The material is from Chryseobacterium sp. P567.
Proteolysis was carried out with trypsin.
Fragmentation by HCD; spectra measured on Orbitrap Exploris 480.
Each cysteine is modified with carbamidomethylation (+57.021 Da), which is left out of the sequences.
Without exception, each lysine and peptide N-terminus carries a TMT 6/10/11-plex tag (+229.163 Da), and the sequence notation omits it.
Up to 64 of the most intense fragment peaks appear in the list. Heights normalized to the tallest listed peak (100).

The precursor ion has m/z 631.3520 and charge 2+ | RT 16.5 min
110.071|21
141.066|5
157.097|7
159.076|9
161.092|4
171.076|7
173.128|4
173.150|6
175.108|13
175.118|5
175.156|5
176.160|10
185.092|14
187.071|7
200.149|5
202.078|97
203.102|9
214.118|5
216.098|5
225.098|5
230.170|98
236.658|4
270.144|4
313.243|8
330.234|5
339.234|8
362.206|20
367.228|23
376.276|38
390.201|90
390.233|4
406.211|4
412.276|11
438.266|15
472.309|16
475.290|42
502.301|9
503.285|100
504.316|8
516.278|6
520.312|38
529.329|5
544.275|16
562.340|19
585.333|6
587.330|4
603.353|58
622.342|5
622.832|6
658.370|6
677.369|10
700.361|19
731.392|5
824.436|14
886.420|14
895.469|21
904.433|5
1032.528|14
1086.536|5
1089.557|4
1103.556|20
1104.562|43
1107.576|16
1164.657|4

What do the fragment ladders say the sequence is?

Taking the precursor at m/z 631.3520 with its charge of 2+, we get a neutral mass of 1260.689 Da.

From the C-terminus, the y series, with water plus one proton (19.018) as its origin:
y1 376.276: +357.258 = K(+229.16)
y ion 562.340: +186.064 = possibly W, or A + D, or E + G (order not shown)
y ion 677.369: +115.029 = D
y ion 824.436: +147.067 = F
y ion 895.469: +71.033 = A
Remaining mass between the last y ion and MH+: 366.23 = H with the terminal +229.16

b series from the N-terminal end, starting value H+ (1.007):
b1 367.228: +366.221 = H with the terminal +229.16
b2 438.266: +71.038 = A
b3 585.333: +147.067 = F
b4 700.361: +115.028 = D
b6 886.420: +186.059 = possibly A + D, or E + G (order not shown)
Subtract the last b ion from the whole peptide (MH+, less water): 357.27 = K(+229.16)

Result: HAFD{186.059}K, incomplete where a mass is shown.

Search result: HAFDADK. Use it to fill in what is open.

- AD: calculated 186.064, observed 186.059
Calculated mass 1260.687 Da; observed 1260.689 Da.

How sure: 98%
Fragment assignments:
ion	m/z
immonium H	110.071
whole tag	230.170
a1	339.234
b1	367.228
y1	376.276
b2	438.266
y3	562.340
b3	585.333
precursor-H2O(2+)	622.342
precursor-NH3(2+)	622.832
y4	677.369
b4	700.361
y5	824.436
b6	886.420
y6	895.469